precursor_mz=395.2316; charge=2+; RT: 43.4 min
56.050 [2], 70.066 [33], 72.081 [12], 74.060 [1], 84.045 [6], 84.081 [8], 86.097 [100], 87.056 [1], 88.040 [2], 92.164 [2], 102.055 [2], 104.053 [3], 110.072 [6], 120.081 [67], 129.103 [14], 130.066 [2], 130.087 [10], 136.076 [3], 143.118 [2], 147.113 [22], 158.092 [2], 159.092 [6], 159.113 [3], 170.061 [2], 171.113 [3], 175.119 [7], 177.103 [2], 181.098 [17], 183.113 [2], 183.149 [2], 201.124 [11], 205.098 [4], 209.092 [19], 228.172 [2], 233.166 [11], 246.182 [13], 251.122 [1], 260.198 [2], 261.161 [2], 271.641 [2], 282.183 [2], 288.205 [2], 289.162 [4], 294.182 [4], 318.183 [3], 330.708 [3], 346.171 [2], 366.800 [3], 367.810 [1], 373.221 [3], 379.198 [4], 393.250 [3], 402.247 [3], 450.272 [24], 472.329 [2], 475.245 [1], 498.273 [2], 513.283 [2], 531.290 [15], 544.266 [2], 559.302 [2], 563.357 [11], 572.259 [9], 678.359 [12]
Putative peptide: EPLGFVK
Confidence in the match: firm, 99%
Mass error: +6.8 ppm
Intensity explained: 70%
Source protein: Synaptophysin (Syp, Q62277)
Residues: 24-30
Organism: Mus musculus
Order taken from the database: none
Annotation: 70.07 [imm P]; 72.08 [imm V]; 84.05 [imm E-H2O]; 84.08 [imm K-NH3]; 86.10 [imm L/I]; 102.06 [a1+]; 120.08 [imm F]; 129.10 [y1-H2O+]; 130.09 [y1-NH3+]; 143.12 [int LG-CO]; 147.11 [y1+]; 171.11 [int LG]; 177.10 [int GF-CO]; 205.10 [int GF]; 209.09 [b2-H2O+]; 228.17 [y2-H2O+]; 246.18 [y2+]; 282.18 [y5++]; 318.18 [int LGF]; 330.71 [y6++]; 379.20 [b4-H2O+]; 393.25 [y3+]; 450.27 [y4+]; 563.36 [y5+]

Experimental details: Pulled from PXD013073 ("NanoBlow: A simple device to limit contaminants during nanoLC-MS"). This one is from Mus musculus. Experimental condition: material: brain tryptic digest; dose: 100 ng peptide injected. Cleavage enzyme: trypsin. The mass spectrometer used was Q Exactive, with HCD as the fragmentation method.